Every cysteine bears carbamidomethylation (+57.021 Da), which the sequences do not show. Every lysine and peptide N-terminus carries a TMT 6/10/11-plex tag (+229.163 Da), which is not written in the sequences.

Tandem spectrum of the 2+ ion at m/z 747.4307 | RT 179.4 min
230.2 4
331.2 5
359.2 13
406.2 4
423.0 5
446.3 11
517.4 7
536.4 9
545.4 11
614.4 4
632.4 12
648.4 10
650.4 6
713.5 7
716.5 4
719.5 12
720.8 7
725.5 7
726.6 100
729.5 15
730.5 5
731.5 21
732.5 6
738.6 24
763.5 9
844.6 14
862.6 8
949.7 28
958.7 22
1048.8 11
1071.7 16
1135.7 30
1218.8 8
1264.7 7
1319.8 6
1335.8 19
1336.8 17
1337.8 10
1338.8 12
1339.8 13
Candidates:
1. ESVSVLNLFTR | 99%
Formula: C64[13C]4H113N16[15N]O20
Calculated monoisotopic mass: 1492.8452 Da
Precursor mass error: +1.1 ppm
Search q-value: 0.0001
Neutral mass: 1492.847 Da
Peak labels: 331.2 [a1] | 359.2 [b1] | 406.2 [y3-NH3] | 446.3 [b2] | 517.4 [a3] | 536.4 [y4] | 545.4 [b3] | 614.4 [b4-H2O] | 632.4 [b4] | 650.4 [y5] | 713.5 [b5-H2O] | 731.5 [b5] | 732.5 [b5 isotope] | 738.6 [precursor-H2O^2] | 763.5 [y6] | 844.6 [b6] | 862.6 [y7] | 949.7 [y8] | 958.7 [b7] | 1048.8 [y9] | 1071.7 [b8] | 1135.7 [y10] | 1218.8 [b9] | 1319.8 [b10]

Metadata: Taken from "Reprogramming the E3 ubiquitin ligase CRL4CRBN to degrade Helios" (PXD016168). Sample from Homo sapiens. Proteins were cut into peptides with trypsin. Instrument = Orbitrap Fusion Lumos; fragmentation = CID. MS2 resolution: low (0.5 m/z tolerance).